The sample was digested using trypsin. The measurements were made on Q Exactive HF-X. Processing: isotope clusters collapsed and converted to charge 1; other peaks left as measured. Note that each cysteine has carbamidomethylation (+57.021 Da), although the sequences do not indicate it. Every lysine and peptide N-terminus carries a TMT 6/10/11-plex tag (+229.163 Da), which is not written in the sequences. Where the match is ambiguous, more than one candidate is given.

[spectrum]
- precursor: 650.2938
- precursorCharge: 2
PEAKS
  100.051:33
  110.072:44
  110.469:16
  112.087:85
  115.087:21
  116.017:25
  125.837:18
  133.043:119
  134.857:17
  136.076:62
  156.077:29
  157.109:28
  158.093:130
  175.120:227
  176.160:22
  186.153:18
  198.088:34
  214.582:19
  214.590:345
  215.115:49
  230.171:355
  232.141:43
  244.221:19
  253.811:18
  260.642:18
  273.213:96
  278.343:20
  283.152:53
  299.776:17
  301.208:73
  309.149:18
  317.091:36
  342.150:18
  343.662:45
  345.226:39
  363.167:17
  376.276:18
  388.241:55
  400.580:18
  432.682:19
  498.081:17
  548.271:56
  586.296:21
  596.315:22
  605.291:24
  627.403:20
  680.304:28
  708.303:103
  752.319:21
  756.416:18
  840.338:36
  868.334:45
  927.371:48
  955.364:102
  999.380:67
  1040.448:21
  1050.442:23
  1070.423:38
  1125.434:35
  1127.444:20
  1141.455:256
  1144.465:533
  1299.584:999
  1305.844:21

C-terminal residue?
That is arginine (R).

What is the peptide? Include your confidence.
ASCCCSLGR (0.99)

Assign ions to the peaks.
{"112.09": "R-NH3 immonium", "133.04": "C(cam) immonium", "157.11": "y1-H2O", "158.09": "y1-NH3", "175.12": "y1", "215.12": "y2-NH3", "230.17": "tag ion", "232.14": "y2", "273.21": "a1", "301.21": "b1", "345.23": "y3", "388.24": "b2", "548.27": "b3", "680.30": "a4", "708.30": "b4", "752.32": "y6", "840.34": "a5", "868.33": "b5", "927.37": "a6", "955.36": "b6", "999.38": "y8", "1050.44": "b7-H2O", "1299.58": "precursor"}

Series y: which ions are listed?
y1, y2, y3, y6 and y8.

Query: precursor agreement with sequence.
The theoretical value, m/z 650.2939, yields a relative error of -0.2 ppm.

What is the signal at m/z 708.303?
m/z 708.303 = b4; the first 4 residues (ASCC), charge 1+.

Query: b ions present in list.
b1, b2, b3, b4, b5 and b6.